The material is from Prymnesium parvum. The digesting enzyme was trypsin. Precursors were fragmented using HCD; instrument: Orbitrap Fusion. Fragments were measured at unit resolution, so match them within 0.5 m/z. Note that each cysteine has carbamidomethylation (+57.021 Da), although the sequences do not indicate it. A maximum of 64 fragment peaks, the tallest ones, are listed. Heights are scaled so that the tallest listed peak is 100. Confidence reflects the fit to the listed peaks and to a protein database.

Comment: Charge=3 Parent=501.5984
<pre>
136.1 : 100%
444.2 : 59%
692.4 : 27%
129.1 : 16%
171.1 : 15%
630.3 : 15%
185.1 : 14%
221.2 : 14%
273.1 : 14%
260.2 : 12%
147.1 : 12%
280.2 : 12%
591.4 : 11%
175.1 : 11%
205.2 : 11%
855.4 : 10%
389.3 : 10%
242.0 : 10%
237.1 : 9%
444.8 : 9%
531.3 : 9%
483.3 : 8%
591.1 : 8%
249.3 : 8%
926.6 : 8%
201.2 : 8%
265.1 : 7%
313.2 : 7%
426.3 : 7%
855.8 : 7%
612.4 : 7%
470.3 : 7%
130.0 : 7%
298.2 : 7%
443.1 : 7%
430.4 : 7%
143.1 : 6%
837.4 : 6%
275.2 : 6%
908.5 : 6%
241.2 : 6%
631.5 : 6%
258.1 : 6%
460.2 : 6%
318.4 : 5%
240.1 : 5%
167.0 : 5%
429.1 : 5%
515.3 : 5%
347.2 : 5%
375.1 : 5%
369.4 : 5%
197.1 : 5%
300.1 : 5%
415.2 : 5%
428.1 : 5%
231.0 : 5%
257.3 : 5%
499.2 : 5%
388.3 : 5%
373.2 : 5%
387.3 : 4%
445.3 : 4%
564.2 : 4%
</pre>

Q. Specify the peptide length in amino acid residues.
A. 14 residues in total.

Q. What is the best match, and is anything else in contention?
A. FGLSTAAYTFPSLK (0.99)

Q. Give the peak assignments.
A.
* 129.1 = y1-18
* 136.1 = Imm-Y
* 147.1 = y1
* 205.2 = b2
* 260.2 = y2
* 318.4 = b3
* 347.2 = y3
* 387.3 = b4-18
* 426.3 = y4-18
* 444.2 = y4
* 591.4 = y5
* 630.3 = b7-18
* 631.5 = b7-18 13C
* 692.4 = y6
* 855.4 = y7
* 926.6 = y8

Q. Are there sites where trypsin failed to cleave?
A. None.

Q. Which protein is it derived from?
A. Altered inheritance of mitochondria protein 24, mitochondrial (AB1Y20_002566, A0AB34J9F1), residues 142 to 155.

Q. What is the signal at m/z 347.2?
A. Peak at m/z 347.2, assigned y3: the last 3 residues (SLK), charge 1+.

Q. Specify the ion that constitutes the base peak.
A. The signal at m/z 136.1 is annotated Imm-Y: the immonium ion of tyrosine.